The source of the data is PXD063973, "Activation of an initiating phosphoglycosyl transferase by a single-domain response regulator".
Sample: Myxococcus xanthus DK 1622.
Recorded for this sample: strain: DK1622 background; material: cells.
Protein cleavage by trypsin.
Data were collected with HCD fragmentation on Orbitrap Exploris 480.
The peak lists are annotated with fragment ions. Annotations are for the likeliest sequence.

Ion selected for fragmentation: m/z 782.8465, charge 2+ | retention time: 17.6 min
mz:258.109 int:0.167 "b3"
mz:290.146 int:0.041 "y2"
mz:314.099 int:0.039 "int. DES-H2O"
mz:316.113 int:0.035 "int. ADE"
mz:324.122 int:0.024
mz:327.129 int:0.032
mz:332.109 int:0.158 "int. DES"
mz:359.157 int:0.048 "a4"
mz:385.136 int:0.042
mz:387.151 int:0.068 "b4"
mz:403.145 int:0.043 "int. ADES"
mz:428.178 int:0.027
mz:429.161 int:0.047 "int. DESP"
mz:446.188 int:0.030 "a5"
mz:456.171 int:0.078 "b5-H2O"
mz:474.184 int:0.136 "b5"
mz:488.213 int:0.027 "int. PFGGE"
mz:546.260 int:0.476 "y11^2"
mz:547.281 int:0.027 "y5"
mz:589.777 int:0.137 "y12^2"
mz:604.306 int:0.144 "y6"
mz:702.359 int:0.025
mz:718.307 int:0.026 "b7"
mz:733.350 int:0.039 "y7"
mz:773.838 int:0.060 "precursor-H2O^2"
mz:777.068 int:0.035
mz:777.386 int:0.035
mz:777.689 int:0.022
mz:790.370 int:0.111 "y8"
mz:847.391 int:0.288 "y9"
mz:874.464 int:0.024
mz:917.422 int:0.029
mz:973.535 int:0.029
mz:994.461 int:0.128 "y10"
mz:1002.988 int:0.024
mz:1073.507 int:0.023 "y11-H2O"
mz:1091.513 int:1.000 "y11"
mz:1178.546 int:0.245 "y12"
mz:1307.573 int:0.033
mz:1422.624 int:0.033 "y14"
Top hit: AADESPFGGEGGTVDR
Match probability: 99%
Runners-up: none in contention
Molecular formula: C64H97N19O27 | Theoretical neutral mass: 1563.6801 Da | Precursor error: -1.1 ppm | Bond coverage: 11 of 15 | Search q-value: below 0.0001 | From protein: Universal stress family protein (MXAN_7164, Q1CWE6) | Protein positions: 114-129 | Observed mass: 1563.678 Da